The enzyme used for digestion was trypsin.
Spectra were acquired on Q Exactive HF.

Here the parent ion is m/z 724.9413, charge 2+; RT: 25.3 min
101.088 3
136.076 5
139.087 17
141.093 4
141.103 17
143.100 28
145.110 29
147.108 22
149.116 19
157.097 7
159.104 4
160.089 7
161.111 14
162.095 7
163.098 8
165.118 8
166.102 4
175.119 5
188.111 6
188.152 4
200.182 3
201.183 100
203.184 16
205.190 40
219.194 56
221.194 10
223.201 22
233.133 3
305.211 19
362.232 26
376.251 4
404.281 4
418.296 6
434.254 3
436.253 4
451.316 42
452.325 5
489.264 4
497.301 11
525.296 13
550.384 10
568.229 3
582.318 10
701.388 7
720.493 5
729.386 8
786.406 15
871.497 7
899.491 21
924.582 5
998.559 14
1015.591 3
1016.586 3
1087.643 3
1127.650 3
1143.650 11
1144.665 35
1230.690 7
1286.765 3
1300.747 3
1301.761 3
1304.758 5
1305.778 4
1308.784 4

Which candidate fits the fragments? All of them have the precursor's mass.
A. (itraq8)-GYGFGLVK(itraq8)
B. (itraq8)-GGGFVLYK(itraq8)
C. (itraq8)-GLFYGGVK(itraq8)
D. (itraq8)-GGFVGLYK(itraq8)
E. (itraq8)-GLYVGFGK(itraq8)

Result: A, (itraq8)-GYGFGLVK(itraq8).

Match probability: 99%
Explained peaks: 136.076 = imm(Y), 305.211 = intact tag, 362.232 = b1, 451.316 = y1, 497.301 = a2, 525.296 = b2, 550.384 = y2, 582.318 = b3, 701.388 = a4, 720.493 = y4, 729.386 = b4, 786.406 = b5, 871.497 = a6, 899.491 = b6, 924.582 = y6, 998.559 = b7, 1087.643 = y7